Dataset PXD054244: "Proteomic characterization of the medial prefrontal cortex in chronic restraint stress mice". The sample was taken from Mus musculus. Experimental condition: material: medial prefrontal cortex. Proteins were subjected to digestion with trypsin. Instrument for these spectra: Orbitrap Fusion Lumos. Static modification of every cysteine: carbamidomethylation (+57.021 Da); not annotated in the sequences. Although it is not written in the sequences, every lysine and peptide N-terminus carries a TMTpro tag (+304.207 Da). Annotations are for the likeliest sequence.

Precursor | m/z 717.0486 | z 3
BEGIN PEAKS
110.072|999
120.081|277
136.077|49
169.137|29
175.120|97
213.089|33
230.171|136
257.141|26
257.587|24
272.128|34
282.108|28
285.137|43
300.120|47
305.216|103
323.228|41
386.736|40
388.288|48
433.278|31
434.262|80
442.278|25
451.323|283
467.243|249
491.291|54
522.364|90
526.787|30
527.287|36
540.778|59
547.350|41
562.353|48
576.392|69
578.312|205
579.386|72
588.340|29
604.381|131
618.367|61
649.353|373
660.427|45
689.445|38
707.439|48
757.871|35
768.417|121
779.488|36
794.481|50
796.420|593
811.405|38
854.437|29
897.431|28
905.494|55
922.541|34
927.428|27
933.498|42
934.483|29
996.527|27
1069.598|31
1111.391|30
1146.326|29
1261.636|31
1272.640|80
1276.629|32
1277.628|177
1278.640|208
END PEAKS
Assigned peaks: 451.32: y_1 +K; 522.36: y_2 +A; 707.44: y_4 +GQ; 794.48: y_5 +S; 922.54: y_6 +Q; 1069.60: y_7 +F; 578.31: b_3 +ASD; 649.35: b_4 +A; 796.42: b_5 +F; 467.24: b_6(2+) +H; 540.78: b_7(2+) +F; 905.49: y_6-NH3; 526.79: y_7-NH3(2+); 257.14: int(FH-CO); 285.14: int(FH); 110.07: Imm-H; 120.08: Imm-F; 305.22: cleaved tag; 527.29: y_7-NH3(2+) iso1
Candidates:
1. ASDAFHFFQSGQAK [0.98]
PTMs: only the fixed ones
Formula: C86[13C]14H147N21[15N]4O27
Precursor error: -0.4 ppm
Cleavages seen: 10 of 13
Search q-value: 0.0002
From protein: Clustered mitochondria protein homolog (Cluh, Q5SW19)
Organism: Mus musculus
Precursor neutral mass: 2148.124 Da